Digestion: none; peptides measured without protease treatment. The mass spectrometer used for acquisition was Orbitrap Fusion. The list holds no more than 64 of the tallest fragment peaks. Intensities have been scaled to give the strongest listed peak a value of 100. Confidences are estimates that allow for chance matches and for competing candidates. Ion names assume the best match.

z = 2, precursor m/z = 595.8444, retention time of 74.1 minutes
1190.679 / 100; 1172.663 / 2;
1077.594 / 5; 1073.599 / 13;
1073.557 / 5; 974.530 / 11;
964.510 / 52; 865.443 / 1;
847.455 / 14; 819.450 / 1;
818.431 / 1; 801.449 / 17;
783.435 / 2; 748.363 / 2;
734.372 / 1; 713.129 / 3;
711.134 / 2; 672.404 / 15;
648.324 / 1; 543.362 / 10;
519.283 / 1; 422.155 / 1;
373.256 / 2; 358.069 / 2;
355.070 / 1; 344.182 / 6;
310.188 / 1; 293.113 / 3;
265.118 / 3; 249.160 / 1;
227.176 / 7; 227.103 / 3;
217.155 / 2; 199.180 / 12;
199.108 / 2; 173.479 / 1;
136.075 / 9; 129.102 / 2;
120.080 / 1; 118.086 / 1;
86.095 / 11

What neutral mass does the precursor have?
A neutral mass of 1189.674 Da follows from (m/z − 1.00728) × 2.

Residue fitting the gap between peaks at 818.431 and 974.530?
Observed 156.099, residue mass 156.101, matched to arginine (R).

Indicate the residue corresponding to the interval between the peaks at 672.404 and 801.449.
Subtraction gives 129.045, which matches the residue mass of glutamate (E) (129.043).

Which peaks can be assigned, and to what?
mz,ion
118.086,y1 +V
217.155,y2 +V
373.256,y3 +R
543.362,y5 +GL
672.404,y6 +E
801.449,y7 +E
964.510,y8 +Y
1077.594,y9 +L
227.176,b2 +LL
519.283,b4 +YE
648.324,b5 +E
818.431,b7 +GL
974.530,b8 +R
1073.599,b9 +V
783.435,y7-H2O
199.180,a2
1190.679,parent
265.118,internal YE-CO
293.113,internal YE
422.155,internal YEE
86.095,L/I immonium
136.075,Y immonium

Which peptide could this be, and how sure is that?
  LLYEEGLRVV (confident, 99%)
Probably co-isolated: KIFTEDLPEV (2+, m/z 595.82): y3 344.182, b6 734.372, b7 847.455, b9 1073.557